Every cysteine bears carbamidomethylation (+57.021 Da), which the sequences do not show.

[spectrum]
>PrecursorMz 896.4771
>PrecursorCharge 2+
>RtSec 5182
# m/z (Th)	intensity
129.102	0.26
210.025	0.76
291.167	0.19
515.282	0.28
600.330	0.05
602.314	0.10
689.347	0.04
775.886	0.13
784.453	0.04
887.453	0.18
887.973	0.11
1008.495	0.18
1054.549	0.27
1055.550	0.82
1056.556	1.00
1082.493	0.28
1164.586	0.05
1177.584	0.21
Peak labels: 291.167 is y3 +GSK; 602.314 is y6 +PVD; 689.347 is y7 +S; 1008.495 is y10 +TFA; 1164.586 is y12 +GV; 775.886 is y15²⁺ +KEE; 784.453 is b7; 129.102 is y1-H2O
Candidates, best first: {"KIKEEGVTFASPVDGSK": "90%"}
Modified residues: none; Chemical formula: C79H130N20O27; Calculated mass: 1790.9414 Da; Error: -1.0 ppm; Backbone bonds with an ion: 6 of 16; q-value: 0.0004; Species: Pseudomonas putida; Observed mass: 1790.940 Da

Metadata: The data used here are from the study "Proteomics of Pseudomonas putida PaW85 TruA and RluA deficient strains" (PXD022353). The analysed material came from Pseudomonas putida KT2440. Sample conditions: strain: PaW85 (KT2440 isogenic); material: whole cells; genotype: rluA deletion; medium: M9 glucose + casamino acids; time: mid-log phase. Protease: trypsin. The mass spectrometer used for acquisition was LTQ Orbitrap XL.